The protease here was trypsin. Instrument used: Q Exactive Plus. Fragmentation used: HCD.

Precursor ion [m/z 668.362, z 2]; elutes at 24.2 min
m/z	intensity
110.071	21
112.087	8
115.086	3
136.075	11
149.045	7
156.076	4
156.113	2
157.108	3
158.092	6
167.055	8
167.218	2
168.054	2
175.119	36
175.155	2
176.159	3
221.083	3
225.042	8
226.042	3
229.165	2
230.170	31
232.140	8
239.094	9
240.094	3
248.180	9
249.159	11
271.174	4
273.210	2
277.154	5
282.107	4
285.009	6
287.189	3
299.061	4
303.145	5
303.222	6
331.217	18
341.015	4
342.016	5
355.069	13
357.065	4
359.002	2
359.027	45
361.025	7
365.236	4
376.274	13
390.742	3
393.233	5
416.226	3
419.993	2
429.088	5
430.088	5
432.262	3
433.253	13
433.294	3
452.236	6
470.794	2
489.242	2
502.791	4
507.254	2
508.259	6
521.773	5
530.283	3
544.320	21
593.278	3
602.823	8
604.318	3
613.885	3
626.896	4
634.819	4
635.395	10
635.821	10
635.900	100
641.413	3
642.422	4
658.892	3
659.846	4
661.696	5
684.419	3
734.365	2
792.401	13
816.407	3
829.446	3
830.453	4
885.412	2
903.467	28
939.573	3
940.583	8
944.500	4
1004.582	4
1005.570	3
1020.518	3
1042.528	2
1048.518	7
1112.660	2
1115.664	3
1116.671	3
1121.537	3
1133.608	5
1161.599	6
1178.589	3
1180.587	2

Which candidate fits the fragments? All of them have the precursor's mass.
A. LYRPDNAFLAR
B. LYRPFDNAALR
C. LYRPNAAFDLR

LYRPFDNAALR, choice B.

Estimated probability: 0.99
Fragment matches:
112.087 → Imm-R-NH3
136.075 → Imm-Y
157.108 → y1-H2O
158.092 → y1-NH3
175.119 → y1
249.159 → a2
271.174 → y2-NH3
277.154 → b2
416.226 → b3-NH3
433.253 → b3
452.236 → y8++
489.242 → b8++
521.773 → y9-NH3++
530.283 → y9++
544.320 → y5
659.846 → parent-NH3++
792.401 → b6
903.467 → y8
1020.518 → a9
1042.528 → y9-NH3
1048.518 → b9
1133.608 → a10
1161.599 → b10